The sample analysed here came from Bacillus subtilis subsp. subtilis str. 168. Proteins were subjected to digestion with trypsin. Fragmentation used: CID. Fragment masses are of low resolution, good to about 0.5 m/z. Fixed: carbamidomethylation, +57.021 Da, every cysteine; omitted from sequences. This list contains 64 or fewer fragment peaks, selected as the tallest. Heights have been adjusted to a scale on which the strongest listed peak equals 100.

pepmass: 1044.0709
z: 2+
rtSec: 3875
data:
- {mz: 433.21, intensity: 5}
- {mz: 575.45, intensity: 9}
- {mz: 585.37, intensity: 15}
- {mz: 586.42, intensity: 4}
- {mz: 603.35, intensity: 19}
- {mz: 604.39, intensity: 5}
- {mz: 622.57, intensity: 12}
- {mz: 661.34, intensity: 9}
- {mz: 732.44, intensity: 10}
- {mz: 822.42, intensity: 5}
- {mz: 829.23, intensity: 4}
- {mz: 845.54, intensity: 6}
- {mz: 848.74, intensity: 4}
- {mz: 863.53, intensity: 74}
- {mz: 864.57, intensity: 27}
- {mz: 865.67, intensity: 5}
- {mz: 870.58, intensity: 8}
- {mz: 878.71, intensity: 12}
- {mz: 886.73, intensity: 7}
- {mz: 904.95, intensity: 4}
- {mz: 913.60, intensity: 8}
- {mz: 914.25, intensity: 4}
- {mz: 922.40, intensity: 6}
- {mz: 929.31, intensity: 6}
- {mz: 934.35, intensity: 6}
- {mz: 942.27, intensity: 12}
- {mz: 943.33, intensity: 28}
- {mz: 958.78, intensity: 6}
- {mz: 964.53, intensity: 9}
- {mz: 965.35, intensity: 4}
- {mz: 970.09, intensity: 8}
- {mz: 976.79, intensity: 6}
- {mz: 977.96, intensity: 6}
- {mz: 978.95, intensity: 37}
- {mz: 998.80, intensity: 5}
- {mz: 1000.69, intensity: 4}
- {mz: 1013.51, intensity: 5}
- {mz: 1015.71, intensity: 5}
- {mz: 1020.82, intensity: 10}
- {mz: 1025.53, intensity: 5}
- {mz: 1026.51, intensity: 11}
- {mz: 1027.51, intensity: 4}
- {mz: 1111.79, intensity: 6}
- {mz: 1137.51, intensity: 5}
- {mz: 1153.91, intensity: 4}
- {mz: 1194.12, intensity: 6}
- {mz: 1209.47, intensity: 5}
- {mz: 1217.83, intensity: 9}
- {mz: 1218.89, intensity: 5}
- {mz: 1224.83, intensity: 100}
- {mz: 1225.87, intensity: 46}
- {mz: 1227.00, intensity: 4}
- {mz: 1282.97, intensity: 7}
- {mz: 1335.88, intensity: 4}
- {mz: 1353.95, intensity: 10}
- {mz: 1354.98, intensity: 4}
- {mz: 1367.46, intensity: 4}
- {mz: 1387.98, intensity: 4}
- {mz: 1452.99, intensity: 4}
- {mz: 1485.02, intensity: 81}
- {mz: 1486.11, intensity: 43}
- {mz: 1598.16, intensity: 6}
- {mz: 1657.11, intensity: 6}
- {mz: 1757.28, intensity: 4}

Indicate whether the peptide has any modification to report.
No reportable modification.

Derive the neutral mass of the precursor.
Multiplying (m/z − 1.00728) by 2 gives a neutral mass of 2086.127 Da.

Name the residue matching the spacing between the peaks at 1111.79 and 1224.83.
Spacing 113.04 -> leucine or isoleucine (L/I), residue mass 113.08.

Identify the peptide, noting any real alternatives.
GFGPMLPGIKLIPYGDVEAL
Estimated confidence: high
Competing matches: none in contention

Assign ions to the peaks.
{"575.45": "a6", "585.37": "b6-H2O or y6-H2O", "603.35": "y6 or b6", "845.54": "y8-H2O", "863.53": "y8", "864.57": "y8 isotope", "870.58": "b9", "878.71": "b17²⁺", "913.60": "y17²⁺", "942.27": "y18²⁺", "943.33": "b18²⁺", "978.95": "b19²⁺", "998.80": "b10", "1015.71": "y19²⁺", "1111.79": "b11", "1217.83": "y11", "1218.89": "y11 isotope", "1224.83": "b12", "1225.87": "b12 isotope", "1387.98": "y13", "1485.02": "y14", "1486.11": "y14 isotope", "1598.16": "y15", "1657.11": "b16"}

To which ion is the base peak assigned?
That's b12 at m/z 1224.83, in other words the first 12 residues (GFGPMLPGIKLI), charge 1+.

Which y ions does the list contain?
y8, y11, y13, y14, y15, y17, y18 and y19.

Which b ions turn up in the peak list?
b9, b10, b11, b12, b16, b17, b18 and b19.